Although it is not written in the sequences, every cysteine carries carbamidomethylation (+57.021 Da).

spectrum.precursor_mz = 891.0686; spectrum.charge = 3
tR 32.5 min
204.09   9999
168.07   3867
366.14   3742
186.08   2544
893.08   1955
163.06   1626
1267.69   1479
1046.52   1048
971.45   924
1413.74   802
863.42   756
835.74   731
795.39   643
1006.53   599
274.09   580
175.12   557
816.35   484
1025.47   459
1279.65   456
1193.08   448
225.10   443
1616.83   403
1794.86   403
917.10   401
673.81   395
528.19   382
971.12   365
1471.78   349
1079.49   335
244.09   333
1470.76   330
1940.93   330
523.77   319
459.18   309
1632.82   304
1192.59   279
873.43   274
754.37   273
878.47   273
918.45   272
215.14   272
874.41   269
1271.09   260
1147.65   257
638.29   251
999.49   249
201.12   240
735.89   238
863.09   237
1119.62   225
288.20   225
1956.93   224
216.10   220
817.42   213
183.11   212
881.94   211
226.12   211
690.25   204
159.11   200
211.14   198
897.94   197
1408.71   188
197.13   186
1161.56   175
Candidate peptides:
1) SIFSNGSFVIR carrying about 1445 Da of N-glycan of unsettled composition - 0.90
Fragment ions: 168.07 [ox HexNAc-2H2O], 175.12 [y1], 183.11 [b2-H2O], 186.08 [ox HexNAc-H2O], 201.12 [b2], 204.09 [ox HexNAc], 288.20 [y2], 366.14 [ox HexHexNAc], 528.19 [ox Hex2HexNAc], 897.94 [Y3(2+)], 1632.82 [Y2], 1794.86 [Y3], 1956.93 [Y4]

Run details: The protein sample was treated with trypsin for digestion. Fragmentation = HCD.